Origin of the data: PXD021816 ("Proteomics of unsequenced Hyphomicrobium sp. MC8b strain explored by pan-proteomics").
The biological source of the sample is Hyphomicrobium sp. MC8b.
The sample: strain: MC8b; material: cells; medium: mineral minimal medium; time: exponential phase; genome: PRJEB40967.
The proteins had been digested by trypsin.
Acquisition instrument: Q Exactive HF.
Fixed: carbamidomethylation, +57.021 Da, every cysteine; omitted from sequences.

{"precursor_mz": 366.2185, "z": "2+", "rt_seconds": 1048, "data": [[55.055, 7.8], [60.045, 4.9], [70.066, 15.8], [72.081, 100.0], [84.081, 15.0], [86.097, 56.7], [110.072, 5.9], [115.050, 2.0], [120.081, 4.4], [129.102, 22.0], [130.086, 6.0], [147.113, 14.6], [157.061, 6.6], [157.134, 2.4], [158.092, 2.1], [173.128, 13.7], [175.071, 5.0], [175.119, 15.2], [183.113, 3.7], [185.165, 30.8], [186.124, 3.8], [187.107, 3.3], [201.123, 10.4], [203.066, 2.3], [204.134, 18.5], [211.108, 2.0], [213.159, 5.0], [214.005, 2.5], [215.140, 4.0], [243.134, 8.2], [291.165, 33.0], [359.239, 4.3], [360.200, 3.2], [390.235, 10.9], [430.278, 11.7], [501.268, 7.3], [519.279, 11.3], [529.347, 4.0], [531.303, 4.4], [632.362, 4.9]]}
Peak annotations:
V immonium	72.081
L/I immonium	86.097
y3	291.165
a2	185.165
y1-H2O	129.102
y2	204.134
K-NH3 immonium	84.081
y1	147.113
y5	519.279
y4	390.235
internal LE	243.134
y5-H2O	501.268
y1-NH3	130.086
b2	213.159
y6	632.362
S immonium	60.045
internal LE-CO	215.140
y2-H2O	186.124
y2-NH3	187.107
Candidates, best first:
1. VLEVSGK | confident, 99%
Chemical formula: C32H58N8O11; Precursor mass error: -0.1 ppm; Intensity explained: 74%; Bond coverage: 6 of 6; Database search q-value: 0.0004; Observed mass: 730.422 Da; Stretches of unproven order: none